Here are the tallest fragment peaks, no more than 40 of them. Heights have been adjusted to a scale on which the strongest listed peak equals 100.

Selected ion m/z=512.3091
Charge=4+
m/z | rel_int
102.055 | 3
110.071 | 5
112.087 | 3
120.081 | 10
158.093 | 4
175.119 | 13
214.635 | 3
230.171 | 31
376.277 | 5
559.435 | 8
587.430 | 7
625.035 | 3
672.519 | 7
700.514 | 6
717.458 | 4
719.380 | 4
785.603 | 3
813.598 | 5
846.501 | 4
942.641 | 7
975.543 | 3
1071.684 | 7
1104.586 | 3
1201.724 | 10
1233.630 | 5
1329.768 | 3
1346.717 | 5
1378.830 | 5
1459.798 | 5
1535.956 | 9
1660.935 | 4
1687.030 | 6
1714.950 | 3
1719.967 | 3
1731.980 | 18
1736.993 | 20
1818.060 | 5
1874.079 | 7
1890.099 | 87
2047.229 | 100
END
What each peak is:
175.119,y1 +R
717.458,y4 +K[TMT6plex]NA
846.501,y5 +E
975.543,y6 +E
1104.586,y7 +E
1233.630,y8 +E
1346.717,y9 +L
1459.798,y10 +L
587.430,b1 +[TMT6plex]-K[TMT6plex]
700.514,b2 +L
813.598,b3 +L
942.641,b4 +E
1071.684,b5 +E
1329.768,b7 +EE
1687.030,b8 +K[TMT6plex]
158.093,y1-NH3
559.435,a1
672.519,a2
785.603,a3
102.055,E immonium
112.087,R-NH3 immonium
230.171,intact tag
Potential peptides: {"[TMT6plex]-K[TMT6plex]LLEEEEK[TMT6plex]NAR": "99%"}
PTMs: a TMT 6/10/11-plex tag on the N-terminus, a TMT 6/10/11-plex tag on K1 and a TMT 6/10/11-plex tag on K8
Calculated mass: 2045.2089 Da
Cleavages seen: 9 of 10
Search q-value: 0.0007
From protein: Cytospin-B (SPECC1, Q5M775)
Neutral mass: 2045.207 Da
Order not shown by the fragments: N9-A10

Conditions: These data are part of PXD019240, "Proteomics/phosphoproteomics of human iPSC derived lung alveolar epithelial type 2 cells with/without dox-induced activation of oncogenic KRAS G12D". Sample source (organism): Homo sapiens. Conditions of this sample: strain: iPSC line with NKX2-1 GFP and SFTPC tdTomato reporters; material: iPSC-derived alveolar epithelial type 2 cells; genotype: doxycycline-inducible KRAS G12D in AAVS1; extract: whole proteome; tmt mix: doxycycline vs vehicle. Enzymatic digestion was performed using trypsin. The mass spectrometer was Q Exactive HF-X. Fragment m/z values are singly charged equivalents where a charge could be assigned, and as recorded otherwise.